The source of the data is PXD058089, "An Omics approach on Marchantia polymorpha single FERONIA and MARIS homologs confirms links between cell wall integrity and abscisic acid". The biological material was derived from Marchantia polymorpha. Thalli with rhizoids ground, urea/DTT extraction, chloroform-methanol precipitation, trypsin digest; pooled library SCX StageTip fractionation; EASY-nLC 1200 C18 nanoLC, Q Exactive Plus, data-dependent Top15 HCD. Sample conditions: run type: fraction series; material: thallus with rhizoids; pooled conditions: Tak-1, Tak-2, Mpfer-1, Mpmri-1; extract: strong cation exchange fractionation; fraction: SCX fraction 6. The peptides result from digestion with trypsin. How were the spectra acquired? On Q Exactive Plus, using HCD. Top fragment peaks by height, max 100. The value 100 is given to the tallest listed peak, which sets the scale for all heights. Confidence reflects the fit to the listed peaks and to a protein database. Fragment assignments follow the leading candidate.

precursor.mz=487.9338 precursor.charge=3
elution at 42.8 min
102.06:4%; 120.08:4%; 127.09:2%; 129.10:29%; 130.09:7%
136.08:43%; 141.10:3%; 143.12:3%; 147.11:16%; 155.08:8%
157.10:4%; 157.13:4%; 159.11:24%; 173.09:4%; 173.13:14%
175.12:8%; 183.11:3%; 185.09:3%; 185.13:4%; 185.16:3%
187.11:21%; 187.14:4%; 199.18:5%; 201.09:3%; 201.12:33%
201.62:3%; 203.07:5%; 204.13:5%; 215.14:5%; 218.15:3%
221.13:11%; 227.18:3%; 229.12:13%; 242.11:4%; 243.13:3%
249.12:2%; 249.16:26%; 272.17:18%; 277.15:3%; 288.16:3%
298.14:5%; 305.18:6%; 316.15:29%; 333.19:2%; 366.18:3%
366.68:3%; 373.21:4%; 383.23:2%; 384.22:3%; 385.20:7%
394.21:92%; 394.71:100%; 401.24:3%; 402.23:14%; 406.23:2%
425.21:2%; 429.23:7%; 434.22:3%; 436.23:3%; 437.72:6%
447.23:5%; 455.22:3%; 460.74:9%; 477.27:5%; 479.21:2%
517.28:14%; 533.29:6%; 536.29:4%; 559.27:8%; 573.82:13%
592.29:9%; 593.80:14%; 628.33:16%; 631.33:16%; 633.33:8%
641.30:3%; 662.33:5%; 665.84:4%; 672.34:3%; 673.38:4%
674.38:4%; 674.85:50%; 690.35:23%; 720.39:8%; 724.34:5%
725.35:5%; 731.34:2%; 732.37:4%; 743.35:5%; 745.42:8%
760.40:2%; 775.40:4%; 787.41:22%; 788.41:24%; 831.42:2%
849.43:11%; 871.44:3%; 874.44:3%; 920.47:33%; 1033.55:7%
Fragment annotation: 147.11 y(1), 218.15 y(2), 305.18 y(3), 406.23 y(4), 477.27 y(5), 592.29 y(6), 720.39 y(7), 849.43 y(8), 425.21 y(8)^2+, 920.47 y(9), 460.74 y(9)^2+, 1033.55 y(10), 517.28 y(10)^2+, 573.82 y(11)^2+, 631.33 y(12)^2+, 674.85 y(13)^2+, 201.12 b(2), 316.15 b(3), 429.23 b(4), 129.10 y(1)-H2O, 130.09 y(1)-NH3, 831.42 y(8)-H2O, 665.84 y(13)-H2O^2+, 183.11 b(2)-H2O, 298.14 b(3)-H2O, 173.13 a(2), 288.16 a(3), 401.24 a(4), 102.06 E immonium
Candidate: ISDLIAEKDATSAK, 99%
Chemical formula: C62H108N16O24 | Error: +5.0 ppm | Intensity explained: 34% | Bond coverage: 13 of 13 | Observed mass: 1460.780 Da | Order taken from the database: none